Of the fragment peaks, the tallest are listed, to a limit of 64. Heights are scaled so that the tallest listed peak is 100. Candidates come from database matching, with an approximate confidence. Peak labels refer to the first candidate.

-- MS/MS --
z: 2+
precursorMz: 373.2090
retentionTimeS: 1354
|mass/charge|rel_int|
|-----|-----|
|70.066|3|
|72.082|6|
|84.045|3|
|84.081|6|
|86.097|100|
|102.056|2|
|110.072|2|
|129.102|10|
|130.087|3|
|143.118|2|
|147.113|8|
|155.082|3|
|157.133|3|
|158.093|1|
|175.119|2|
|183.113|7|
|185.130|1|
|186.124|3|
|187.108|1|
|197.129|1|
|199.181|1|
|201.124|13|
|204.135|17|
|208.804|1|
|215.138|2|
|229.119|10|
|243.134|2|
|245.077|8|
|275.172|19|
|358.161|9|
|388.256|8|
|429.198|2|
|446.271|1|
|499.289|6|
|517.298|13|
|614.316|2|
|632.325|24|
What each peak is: immonium E-H2O 84.045; immonium K-NH3 84.081; immonium L/I 86.097; immonium E 102.056; y1-H2O 129.102; y1-NH3 130.087; y1 147.113; a2 201.124; b2 229.119; int(DE) 245.077; b3 358.161; y4 388.256; b4 429.198; y5-H2O 499.289; y5 517.298; y6-H2O 614.316; y6 632.325
Top candidate: LDEAGLK
P(correct): 85%
Lower-ranked matches: LDEALGK (prob. 15%)
PTMs: none | Theoretical neutral mass: 744.4018 Da | Matched intensity: 74% | Cleavages seen: 5 of 6 | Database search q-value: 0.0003 | Neutral mass: 744.403 Da

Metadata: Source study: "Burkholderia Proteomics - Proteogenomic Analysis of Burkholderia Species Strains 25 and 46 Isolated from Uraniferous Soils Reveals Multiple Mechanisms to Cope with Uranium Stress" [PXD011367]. Sample: Burkholderia sp. H5.7(2011). Sample details: strain: SRS-46; genome: SAMN08567954; material: cells; treatment: uranyl nitrate; dose: 1000 µM uranium; time: 1 day; medium: 4 M medium with 0.04% yeast extract. Proteins were subjected to digestion with trypsin. Instrument: Q Exactive.